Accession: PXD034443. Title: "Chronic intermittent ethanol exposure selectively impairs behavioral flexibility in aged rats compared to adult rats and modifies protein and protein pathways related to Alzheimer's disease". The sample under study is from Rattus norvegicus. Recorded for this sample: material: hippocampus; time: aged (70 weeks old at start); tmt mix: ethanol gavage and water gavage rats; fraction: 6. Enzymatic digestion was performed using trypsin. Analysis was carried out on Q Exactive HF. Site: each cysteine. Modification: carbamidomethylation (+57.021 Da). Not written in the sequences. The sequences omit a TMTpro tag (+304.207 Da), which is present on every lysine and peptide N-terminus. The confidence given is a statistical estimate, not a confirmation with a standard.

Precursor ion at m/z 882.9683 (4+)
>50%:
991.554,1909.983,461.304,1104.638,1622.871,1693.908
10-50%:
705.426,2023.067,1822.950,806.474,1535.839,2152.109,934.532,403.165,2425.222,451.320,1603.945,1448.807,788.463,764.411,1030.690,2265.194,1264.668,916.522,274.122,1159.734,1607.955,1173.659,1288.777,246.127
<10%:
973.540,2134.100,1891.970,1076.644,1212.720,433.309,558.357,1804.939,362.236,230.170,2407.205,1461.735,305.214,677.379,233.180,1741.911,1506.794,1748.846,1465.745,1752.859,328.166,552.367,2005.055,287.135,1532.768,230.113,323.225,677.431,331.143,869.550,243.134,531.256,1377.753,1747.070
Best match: GVPFTQGICLELSEASSCEEFKK
Posterior probability: 0.99
Mods: only the fixed ones
Molecular formula: C137[13C]21H253N31[15N]6O48S2
Error: -0.6 ppm
Bonds covered: 21 of 22
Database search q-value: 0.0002
Peaks accounted for: 451.32 is y1, 1030.69 is y3, 1159.73 is y4, 1288.78 is y5, 1448.81 is y6, 1535.84 is y7, 1622.87 is y8, 1693.91 is y9, 1822.95 is y10, 1909.98 is y11, 2023.07 is y12, 2152.11 is y13, 2265.19 is y14, 2425.22 is y15, 362.24 is b1, 461.30 is b2, 558.36 is b3, 705.43 is b4, 806.47 is b5, 934.53 is b6, 991.55 is b7, 1104.64 is b8, 1264.67 is b9, 1377.75 is b10, 1506.79 is b11, 1804.94 is y10-H2O, 1891.97 is y11-H2O, 2005.06 is y12-H2O, 2134.10 is y13-H2O, 2407.21 is y15-H2O, 788.46 is b5-H2O, 916.52 is b6-H2O, 973.54 is b7-H2O, 433.31 is a2, 677.43 is a4, 1076.64 is a8, 230.11 is internal-TQ, 243.13 is internal-LE, 246.13 is internal-IC-CO, 274.12 is internal-IC, 287.14 is internal-TQG, 331.14 is internal-GIC, 403.17 is internal-CLE, 531.26 is internal-PFTQG, 305.21 is tag ion